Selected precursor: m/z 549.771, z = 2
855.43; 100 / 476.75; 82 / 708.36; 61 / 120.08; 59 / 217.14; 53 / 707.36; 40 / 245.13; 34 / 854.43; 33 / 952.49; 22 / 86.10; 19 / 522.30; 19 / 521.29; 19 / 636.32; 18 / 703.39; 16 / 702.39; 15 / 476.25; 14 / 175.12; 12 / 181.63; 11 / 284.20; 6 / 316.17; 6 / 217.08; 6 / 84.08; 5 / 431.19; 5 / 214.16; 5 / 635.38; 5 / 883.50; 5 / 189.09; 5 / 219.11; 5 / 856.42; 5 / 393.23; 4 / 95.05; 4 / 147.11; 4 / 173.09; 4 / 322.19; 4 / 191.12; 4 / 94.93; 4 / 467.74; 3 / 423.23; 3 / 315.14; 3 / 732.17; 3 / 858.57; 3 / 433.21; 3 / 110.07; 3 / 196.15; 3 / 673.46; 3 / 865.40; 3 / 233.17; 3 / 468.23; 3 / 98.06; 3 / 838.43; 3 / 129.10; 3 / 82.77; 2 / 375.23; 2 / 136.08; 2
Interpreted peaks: 175.12 y1 +R | 322.19 y2 +F | 393.23 y3 +A | 521.29 y4 +Q | 636.32 y5 +D | 707.36 y6 +A | 854.43 y7 +F | 476.25 y8++ +P | 245.13 b2 +FP | 217.14 a2 | 316.17 PFA internal | 120.08 immonium F
Match: FPFADQAFR, firm, 99%
Formula: C53H71N13O13
Cleavages seen: 8 of 8
Residues whose order the peaks leave open: none

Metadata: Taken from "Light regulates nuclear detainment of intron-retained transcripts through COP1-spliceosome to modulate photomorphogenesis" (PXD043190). The sample was obtained from Arabidopsis thaliana. The sample: genotype: DCS3 overexpression (HA tag); treatment: immunoprecipitation bait DCS3 (HA tag). Enzyme: trypsin. For these measurements the instrument was Orbitrap Fusion and fragmentation was done by HCD.